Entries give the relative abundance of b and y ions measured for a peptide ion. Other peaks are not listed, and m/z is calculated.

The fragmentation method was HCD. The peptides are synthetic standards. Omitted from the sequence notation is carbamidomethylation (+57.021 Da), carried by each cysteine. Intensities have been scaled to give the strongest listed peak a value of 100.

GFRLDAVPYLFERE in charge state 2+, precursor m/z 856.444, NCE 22
  589.309 <100.00%> <b5>
  1123.578 <50.98%> <y9>
  782.917 <38.99%> <b13++>
  304.162 <26.00%> <y2>
  759.415 <23.00%> <b7>
  953.473 <18.01%> <y7>
  361.198 <16.00%> <b3>
  1408.726 <11.00%> <b12>
  1351.689 <6.00%> <y11>
  474.282 <5.00%> <b4>
  1052.541 <5.00%> <y8>
  1238.605 <5.00%> <y10>
  148.060 <4.00%> <y1>

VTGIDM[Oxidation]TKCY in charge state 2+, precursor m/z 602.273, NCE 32
  1003.422 <100.00%> <y8>
  833.317 <99.02%> <y6>
  201.123 <72.02%> <b2>
  342.112 <62.01%> <y2>
  470.207 <50.00%> <y3>
  1104.470 <43.99%> <y9>
  571.254 <37.99%> <y4>
  718.290 <31.01%> <y5>
  182.081 <23.00%> <y1>
  258.145 <17.00%> <b3>
  552.739 <16.00%> <y9++>
  946.401 <15.00%> <y7>
  1022.465 <8.00%> <b9>
  473.704 <7.00%> <y7++>
  417.162 <5.00%> <y6++>
  502.215 <3.00%> <y8++>

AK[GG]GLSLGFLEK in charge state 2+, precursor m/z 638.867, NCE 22
  963.551 <100.00%> <y9>
  314.182 <50.98%> <b2>
  793.445 <27.00%> <y7>
  603.348 <21.00%> <y10++>
  484.288 <17.00%> <b4>
  593.329 <17.00%> <y5>
  684.404 <10.00%> <b6>
  389.239 <9.00%> <y3>
  706.413 <9.00%> <y6>
  906.529 <9.00%> <y8>
  276.155 <7.00%> <y2>
  371.204 <7.00%> <b3>
  888.494 <7.00%> <b8>
  147.113 <6.00%> <y1>
  571.320 <6.00%> <b5>
  1001.578 <6.00%> <b9>
  1130.620 <6.00%> <b10>
  536.308 <3.00%> <y4>
  565.814 <2.00%> <b10++>
  741.425 <2.00%> <b7>

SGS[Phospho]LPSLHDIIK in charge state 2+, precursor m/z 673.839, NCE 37
  922.536 <100.00%> <y8>
  312.059 <42.99%> <b3>
  461.771 <29.00%> <y8++>
  147.113 <24.00%> <y1>
  625.367 <18.99%> <y5>
  825.483 <18.01%> <y7>
  488.308 <13.00%> <y4>
  260.197 <11.00%> <y2>
  738.451 <9.00%> <y6>
  1035.620 <6.00%> <y9>
  373.281 <5.00%> <y3>
  518.313 <3.00%> <y9++>
  369.729 <2.00%> <y6++>
  413.245 <2.00%> <y7++>
  1087.482 <1.00%> <b10>

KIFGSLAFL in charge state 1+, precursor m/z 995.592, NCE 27
  864.498 <100.00%> <b8>
  717.429 <91.99%> <b7>
  646.392 <48.00%> <b6>
  754.413 <18.99%> <y7>
  533.308 <14.00%> <b5>
  389.255 <5.00%> <b3>
  446.276 <5.00%> <b4>
  867.497 <4.00%> <y8>
  279.170 <2.00%> <y2>
  607.345 <2.00%> <y6>

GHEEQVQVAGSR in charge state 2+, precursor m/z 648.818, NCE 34
  195.088 <100.00%> <b2>
  324.130 <37.01%> <b3>
  1102.549 <30.00%> <y10>
  973.506 <23.00%> <y9>
  617.337 <22.00%> <y6>
  716.405 <17.00%> <y7>
  390.210 <16.00%> <y4>
  844.464 <15.00%> <y8>
  453.173 <13.00%> <b4>
  489.278 <11.00%> <y5>
  319.172 <10.00%> <y3>
  581.231 <10.00%> <b5>
  620.307 <10.00%> <y11++>
  680.300 <7.00%> <b6>
  175.119 <6.00%> <y1>
  808.358 <3.00%> <b7>
  262.151 <2.00%> <y2>
  907.427 <2.00%> <b8>